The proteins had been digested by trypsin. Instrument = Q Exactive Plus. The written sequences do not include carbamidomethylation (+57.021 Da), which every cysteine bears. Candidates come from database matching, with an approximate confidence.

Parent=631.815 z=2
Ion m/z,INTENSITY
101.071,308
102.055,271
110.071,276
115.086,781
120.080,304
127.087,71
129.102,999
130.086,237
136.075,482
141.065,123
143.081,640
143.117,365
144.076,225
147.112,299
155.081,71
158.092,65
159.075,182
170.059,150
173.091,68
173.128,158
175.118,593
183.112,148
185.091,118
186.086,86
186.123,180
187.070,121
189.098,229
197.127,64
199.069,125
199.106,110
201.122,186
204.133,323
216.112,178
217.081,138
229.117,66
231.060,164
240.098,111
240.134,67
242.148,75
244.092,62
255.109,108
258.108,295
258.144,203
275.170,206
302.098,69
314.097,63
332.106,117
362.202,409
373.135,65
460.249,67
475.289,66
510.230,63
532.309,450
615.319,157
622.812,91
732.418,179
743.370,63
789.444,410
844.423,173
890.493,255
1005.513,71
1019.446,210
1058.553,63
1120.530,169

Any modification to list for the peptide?
The answer is no.

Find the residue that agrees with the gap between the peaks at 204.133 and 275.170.
Taking the difference yields 71.037, in agreement with alanine (A), residue mass 71.037.

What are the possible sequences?
AADDTGTVGLSAGK (firm, 99%)

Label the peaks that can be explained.
147.112 y1+, 204.133 y2+, 275.170 y3+, 362.202 y4+, 475.289 y5+, 532.309 y6+, 732.418 y8+, 789.444 y9+, 890.493 y10+, 1005.513 y11+, 143.081 b2+, 258.108 b3+, 373.135 b4+, 129.102 y1-H2O+, 130.086 y1-NH3+, 186.123 y2-H2O+, 258.144 y3-NH3+, 240.098 b3-H2O+, 115.086 a2+, 622.812 p-H2O++, 302.098 int(ADD), 314.097 int(DDT-H2O), 332.106 int(DDT)

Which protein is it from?
J domain-containing protein (PTTT1_LOCUS52763, A0A8J9SIL8), residues 31 to 44.

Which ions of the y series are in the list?
y1, y2, y3, y4, y5, y6, y8, y9, y10 and y11.

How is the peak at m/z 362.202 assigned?
That's y4+ at m/z 362.202, in other words the last 4 residues (SAGK), charge 1+.